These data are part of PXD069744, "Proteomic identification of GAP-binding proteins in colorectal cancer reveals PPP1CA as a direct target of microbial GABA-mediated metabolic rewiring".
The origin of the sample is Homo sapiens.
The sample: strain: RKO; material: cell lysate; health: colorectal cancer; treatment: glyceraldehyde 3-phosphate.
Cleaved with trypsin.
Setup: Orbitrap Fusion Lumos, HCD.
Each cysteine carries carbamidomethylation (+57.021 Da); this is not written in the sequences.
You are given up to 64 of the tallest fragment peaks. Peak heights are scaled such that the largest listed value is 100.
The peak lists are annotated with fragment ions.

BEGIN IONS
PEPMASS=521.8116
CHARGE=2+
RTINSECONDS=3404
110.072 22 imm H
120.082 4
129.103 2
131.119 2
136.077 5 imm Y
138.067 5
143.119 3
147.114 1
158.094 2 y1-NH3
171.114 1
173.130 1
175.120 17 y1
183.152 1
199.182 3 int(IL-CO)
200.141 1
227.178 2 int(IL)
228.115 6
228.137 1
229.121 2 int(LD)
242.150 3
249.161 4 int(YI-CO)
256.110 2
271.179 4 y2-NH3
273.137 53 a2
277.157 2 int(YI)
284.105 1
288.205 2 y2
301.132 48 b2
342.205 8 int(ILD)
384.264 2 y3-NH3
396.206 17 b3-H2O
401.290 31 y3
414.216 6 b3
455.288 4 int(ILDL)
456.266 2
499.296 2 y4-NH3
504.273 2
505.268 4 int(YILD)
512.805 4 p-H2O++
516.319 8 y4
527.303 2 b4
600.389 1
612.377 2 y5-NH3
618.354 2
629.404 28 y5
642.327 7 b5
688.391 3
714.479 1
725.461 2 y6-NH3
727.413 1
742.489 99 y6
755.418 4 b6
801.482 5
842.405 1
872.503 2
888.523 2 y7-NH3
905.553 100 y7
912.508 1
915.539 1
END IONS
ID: HYILDLLR (99%)
Mods: none; Elemental formula: C49H79N13O12; Calculated monoisotopic mass: 1041.5971 Da; Precursor mass error: +11.0 ppm; Cleavages seen: 7 of 7; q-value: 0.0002; Source protein: Clustered mitochondria protein homolog (CLUH, O75153)